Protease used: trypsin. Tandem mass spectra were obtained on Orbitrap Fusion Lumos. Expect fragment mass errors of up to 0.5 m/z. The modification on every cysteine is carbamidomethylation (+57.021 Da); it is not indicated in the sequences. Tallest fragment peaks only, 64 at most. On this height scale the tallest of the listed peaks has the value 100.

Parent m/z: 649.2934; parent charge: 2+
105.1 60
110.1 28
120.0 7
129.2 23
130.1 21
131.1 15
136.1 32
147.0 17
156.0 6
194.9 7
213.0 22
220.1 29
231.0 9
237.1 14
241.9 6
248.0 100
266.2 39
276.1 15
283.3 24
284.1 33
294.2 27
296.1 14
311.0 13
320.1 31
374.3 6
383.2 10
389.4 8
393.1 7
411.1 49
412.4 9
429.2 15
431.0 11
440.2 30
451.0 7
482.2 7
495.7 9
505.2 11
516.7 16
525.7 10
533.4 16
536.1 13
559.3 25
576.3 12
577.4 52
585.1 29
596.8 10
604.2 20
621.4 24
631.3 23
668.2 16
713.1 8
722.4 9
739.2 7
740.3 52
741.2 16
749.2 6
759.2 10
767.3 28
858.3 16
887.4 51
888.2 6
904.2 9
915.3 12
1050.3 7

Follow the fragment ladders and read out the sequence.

The precursor sits at m/z 649.2934 with charge 2+, so the neutral mass is 1296.572 Da.

y series, C-terminal end first, starting from the mass of water plus a proton (19.018):
y1 147.0: +128.0 = K/Q
y2 284.1: +137.1 = H
y3 383.2: +99.1 = V
y4 440.2: +57.0 = G
y5 577.4: +137.2 = H
y6 740.3: +162.9 = Y
y7 887.4: +147.1 = F
y8 1050.3: +162.9 = Y
Delta mass, final y ion to intact peptide (MH+): 247.3 = a gap that may be C(+57.02) + S (this step gives no order)

b-ion series, N-terminus onward, starting at 1.007 (a proton):
b2 248.0: +247.0 = a gap that may be C(+57.02) + S (this step gives no order)
b3 411.1: +163.1 = Y
b(n) 858.3: +447.2 = unidentified residues
b(n) 915.3: +57.0 = G
Beyond the last b ion, up to the whole peptide (MH+, less water): 364.3 = unidentified residues

Combined: [gap 247.0]YFYHGVH(K/Q). These steps give only the mass of each gap.

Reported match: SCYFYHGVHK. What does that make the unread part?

- SC[Carbamidomethyl]: calculated 247.063, observed 247.0
Calculated mass 1296.571 Da; observed 1296.572 Da.

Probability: 0.99
Assignments: [(147.0, "y1"), (284.1, "y2"), (383.2, "y3"), (440.2, "y4"), (577.4, "y5"), (740.3, "y6"), (887.4, "y7"), (1050.3, "y8"), (525.7, "y8(2+)"), (248.0, "b2"), (411.1, "b3"), (858.3, "b6"), (915.3, "b7"), (129.2, "y1-H2O"), (266.2, "y2-H2O"), (393.1, "b3-H2O"), (220.1, "a2"), (110.1, "imm(H)"), (120.0, "imm(F)"), (136.1, "imm(Y)"), (741.2, "y6+i")]